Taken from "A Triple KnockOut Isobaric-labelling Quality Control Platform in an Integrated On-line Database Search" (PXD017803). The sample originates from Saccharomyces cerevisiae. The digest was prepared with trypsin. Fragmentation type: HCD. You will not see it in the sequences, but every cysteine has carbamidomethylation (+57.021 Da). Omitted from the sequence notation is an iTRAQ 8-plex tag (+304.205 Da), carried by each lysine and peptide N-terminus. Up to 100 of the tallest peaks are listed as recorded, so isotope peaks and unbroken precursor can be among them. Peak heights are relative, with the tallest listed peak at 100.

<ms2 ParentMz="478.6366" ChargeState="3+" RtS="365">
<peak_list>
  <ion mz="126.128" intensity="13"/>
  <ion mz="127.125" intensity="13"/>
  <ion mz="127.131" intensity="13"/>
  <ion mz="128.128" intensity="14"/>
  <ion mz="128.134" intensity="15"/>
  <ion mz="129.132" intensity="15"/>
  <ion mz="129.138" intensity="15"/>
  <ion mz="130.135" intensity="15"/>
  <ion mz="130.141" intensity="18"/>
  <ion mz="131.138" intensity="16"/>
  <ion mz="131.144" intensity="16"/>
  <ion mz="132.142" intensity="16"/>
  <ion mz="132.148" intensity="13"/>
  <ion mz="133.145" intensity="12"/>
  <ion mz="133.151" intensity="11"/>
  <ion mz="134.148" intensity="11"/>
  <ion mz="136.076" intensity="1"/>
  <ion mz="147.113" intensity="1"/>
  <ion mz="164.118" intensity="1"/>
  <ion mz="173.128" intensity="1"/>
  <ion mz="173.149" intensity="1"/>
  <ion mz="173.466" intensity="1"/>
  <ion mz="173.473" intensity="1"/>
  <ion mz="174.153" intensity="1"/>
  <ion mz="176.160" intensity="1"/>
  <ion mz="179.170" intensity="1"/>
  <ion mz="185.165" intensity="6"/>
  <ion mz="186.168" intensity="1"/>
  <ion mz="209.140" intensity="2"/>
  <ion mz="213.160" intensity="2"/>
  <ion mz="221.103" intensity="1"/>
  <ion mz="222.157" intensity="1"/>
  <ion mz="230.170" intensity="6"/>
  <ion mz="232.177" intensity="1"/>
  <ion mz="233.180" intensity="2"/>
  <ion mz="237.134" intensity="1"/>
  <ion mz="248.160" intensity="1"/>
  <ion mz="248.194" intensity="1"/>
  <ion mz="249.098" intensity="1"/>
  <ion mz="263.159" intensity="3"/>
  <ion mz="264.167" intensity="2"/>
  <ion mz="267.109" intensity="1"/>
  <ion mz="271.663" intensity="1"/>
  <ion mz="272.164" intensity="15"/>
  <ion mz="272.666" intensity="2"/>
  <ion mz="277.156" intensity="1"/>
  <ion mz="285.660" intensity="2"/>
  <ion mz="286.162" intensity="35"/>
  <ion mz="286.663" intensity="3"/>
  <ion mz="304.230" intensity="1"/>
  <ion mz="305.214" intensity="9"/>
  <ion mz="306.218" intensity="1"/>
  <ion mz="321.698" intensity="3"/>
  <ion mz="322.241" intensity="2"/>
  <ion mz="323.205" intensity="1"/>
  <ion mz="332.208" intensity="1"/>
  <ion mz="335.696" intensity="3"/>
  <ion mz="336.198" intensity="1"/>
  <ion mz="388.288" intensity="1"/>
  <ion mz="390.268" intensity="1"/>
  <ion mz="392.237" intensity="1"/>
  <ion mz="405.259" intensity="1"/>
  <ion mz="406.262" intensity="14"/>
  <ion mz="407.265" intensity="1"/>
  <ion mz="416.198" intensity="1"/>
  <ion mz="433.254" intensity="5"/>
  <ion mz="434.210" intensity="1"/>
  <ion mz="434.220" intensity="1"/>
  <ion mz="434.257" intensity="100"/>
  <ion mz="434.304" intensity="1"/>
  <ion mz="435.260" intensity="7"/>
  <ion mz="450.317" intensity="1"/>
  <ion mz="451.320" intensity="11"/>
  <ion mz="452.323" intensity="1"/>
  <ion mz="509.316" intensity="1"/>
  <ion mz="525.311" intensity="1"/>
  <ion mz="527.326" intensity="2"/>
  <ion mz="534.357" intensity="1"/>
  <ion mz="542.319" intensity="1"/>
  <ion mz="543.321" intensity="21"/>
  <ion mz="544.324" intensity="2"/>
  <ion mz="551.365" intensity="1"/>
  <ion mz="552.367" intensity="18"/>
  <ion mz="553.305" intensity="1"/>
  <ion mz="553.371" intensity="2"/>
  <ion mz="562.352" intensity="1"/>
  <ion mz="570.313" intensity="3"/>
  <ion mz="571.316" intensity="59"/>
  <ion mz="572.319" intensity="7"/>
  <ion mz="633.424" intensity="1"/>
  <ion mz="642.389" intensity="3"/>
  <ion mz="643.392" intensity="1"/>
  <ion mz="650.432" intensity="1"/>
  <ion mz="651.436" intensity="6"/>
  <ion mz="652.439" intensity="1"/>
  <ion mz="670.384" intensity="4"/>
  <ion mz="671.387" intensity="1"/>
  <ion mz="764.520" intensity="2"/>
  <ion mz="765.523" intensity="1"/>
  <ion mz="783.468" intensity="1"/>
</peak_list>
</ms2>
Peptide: EHVLVTK, 0.99
Mods: only the fixed ones; Chemical formula: C51[13C]14H112N16[15N]2O17; Theoretical neutral mass: 1432.8863 Da; Mass error: +1.1 ppm; Explained intensity: 53%; Backbone bonds with an ion: 6 of 6; Species: Saccharomyces cerevisiae; Precursor neutral mass: 1432.888 Da; Residues the ladder does not order: none
Fragment annotation: 451.320 -> y1 +K | 552.367 -> y2 +T | 651.436 -> y3 +V | 764.520 -> y4 +L | 434.257 -> b1 +E | 571.316 -> b2 +H | 286.162 -> b2(2+) | 670.384 -> b3 +V | 335.696 -> b3(2+) | 783.468 -> b4 +L | 392.237 -> b4(2+) | 534.357 -> y2-H2O | 633.424 -> y3-H2O | 553.305 -> b2-H2O | 277.156 -> b2-H2O(2+) | 406.262 -> a1 | 543.321 -> a2 | 642.389 -> a3 | 185.165 -> internal VL-CO | 209.140 -> internal HV-CO | 213.160 -> internal VL | 237.134 -> internal HV | 305.214 -> cleaved tag | 186.168 -> internal VL-CO 13C | 286.663 -> b2(2+) 13C | 306.218 -> cleaved tag 13C | 336.198 -> b3(2+) 13C | 407.265 -> a1 13C | 435.260 -> b1 13C | 452.323 -> y1 13C | 544.324 -> a2 13C | 553.371 -> y2 13C | 572.319 -> b2 13C | 643.392 -> a3 13C | 652.439 -> y3 13C | 671.387 -> b3 13C | 765.523 -> y4 13C